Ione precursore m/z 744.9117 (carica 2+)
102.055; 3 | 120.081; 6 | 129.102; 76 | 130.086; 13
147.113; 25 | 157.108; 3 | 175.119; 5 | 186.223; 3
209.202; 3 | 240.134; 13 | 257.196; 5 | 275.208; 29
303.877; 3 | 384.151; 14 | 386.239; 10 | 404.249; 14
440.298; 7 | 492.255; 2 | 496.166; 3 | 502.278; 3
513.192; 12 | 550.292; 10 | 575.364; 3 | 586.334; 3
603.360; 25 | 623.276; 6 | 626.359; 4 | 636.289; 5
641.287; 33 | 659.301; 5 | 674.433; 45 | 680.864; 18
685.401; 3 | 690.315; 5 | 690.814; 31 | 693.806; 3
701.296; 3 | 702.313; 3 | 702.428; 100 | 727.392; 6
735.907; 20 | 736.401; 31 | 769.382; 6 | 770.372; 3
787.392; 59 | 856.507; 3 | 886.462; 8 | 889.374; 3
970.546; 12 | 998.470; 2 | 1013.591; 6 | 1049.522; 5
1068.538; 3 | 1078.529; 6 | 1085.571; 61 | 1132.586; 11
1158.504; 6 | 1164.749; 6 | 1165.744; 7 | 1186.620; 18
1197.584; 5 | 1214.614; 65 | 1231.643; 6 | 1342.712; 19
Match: RAVLYVPGNDEKK, probability 0.99
Modifications: none
Theoretical neutral mass: 1487.8096 Da
Share of listed intensity explained: 79%
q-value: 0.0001
From protein: Citramalyl-CoA lyase, mitochondrial (CLYBL, Q8N0X4)
Protein positions: 46-58
Protein's organism: Homo sapiens
Neutral mass: 1487.809 Da
Matched peaks:
102.055,immonium E
129.102,y1-H2O
130.086,y1-NH3
147.113,y1
257.196,y2-H2O
275.208,y2
384.151,PGND internal
386.239,y3-H2O
404.249,y3
440.298,b4
513.192,PGNDE internal
575.364,a5
586.334,b5-NH3
603.360,b5
641.287,PGNDEK internal
674.433,a6
685.401,b6-NH3
702.428,b6
735.907,parent-H2O++
736.401,parent-NH3++
769.382,y7-H2O
770.372,y7-NH3
787.392,y7
856.507,b8
886.462,y8
970.546,b9
1049.522,y9
1068.538,b10-NH3
1085.571,b10
1186.620,a11
1197.584,b11-NH3
1214.614,b11
1342.712,b12

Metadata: The biological material was derived from Homo sapiens. Sample details: material: right atrium biopsy; clinical group: mitral valve regurgitation; fraction: 12. Cleaved with trypsin. Spectra were recorded on Q Exactive using HCD fragmentation.